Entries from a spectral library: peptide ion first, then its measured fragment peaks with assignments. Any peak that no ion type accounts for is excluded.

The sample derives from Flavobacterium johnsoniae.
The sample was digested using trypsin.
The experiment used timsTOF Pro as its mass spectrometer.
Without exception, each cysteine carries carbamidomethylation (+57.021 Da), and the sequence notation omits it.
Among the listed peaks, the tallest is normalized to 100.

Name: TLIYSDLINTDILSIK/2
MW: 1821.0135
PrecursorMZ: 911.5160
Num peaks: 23
215.135 15 b2
260.195 11 y2
328.218 36 b3
347.227 34 y3
444.210 11 internal INTD
460.316 9 y4
491.279 22 b4
573.400 26 y5
578.316 12 b5
675.335 18 b6-H2O
693.344 18 b6
747.906 18 y13++
788.422 41 b7-H2O
795.948 16 y14-NH3++
804.449 29 y14++
806.433 33 b7
901.494 26 b8-H2O
903.514 100 y8
919.508 20 b8
1016.604 91 y9
1244.714 14 y11
1331.744 25 y12
1494.812 20 y13
Estimated confidence: near certain, 99%

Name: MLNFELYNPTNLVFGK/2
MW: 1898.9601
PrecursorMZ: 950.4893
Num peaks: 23
351.203 25 y3
359.177 21 b3
391.162 9 internal NFE
450.272 14 y4
506.245 21 b4
563.354 21 y5
607.291 7 a5
635.282 28 b5
677.398 13 y6
720.378 14 a6
731.338 13 b6-NH3
748.370 41 b6
828.427 5 y14++
875.505 72 y8
883.436 6 a7
893.416 16 b7-H2O
911.435 21 b7
989.545 100 y9
1008.459 11 b8-NH3
1152.602 34 y10
1265.679 10 y11
1394.732 11 y12
1899.966 94 parent
Estimated confidence: near certain, 99%

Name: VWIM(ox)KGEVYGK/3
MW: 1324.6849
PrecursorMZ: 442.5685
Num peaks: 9
286.151 7 b2
464.234 9 y8++
488.777 8 y9-CH4SO++
520.785 7 y9++
613.813 9 y10++
652.333 50 y6
780.427 100 y7
863.458 49 y8-CH4SO
927.448 16 y8
Estimated confidence: near certain, 99%